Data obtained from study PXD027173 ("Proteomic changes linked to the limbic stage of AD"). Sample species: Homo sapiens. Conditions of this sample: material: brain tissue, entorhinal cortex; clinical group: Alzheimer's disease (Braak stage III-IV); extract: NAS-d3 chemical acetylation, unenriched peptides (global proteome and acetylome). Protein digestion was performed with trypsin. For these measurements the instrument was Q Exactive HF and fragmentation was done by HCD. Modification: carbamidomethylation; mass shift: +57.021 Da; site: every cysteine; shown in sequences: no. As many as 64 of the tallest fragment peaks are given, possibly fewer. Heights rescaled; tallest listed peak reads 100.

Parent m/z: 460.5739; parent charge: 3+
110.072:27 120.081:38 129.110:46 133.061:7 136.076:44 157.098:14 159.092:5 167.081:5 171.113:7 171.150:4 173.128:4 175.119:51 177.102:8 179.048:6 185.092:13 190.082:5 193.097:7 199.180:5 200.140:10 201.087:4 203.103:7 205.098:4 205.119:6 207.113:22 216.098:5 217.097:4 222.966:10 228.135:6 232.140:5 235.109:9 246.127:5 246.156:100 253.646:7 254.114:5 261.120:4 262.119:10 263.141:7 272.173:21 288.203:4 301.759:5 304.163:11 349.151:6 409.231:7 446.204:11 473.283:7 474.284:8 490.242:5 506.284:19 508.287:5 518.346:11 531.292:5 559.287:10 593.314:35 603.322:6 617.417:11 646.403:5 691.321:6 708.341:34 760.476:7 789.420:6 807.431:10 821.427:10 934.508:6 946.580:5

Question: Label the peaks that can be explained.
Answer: y1 +R = 175.119, y2 +P = 272.173, y3 +H = 409.231, y3^2 = 205.119, y4 +P = 506.284, y4^2 = 253.646, y5 +S = 593.314, y6 +D = 708.341, y7 +L = 821.427, y8 +L = 934.508, b2 +PS = 185.092, b4 +FN = 446.204, b5 +L = 559.287, y6-NH3 = 691.321, b2-H2O = 167.081, a2 = 157.098, a3 = 304.163, a5 = 531.292, int(NL-CO) = 200.140, int(SF-CO) = 207.113, int(SF-H2O) = 217.097, int(NL) = 228.135, int(SF) = 235.109, int(FN) = 262.119, int(SFN) = 349.151, imm(H) = 110.072, imm(F) = 120.081

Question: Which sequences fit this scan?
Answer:
1. PSFNLLDSPHPR (0.99)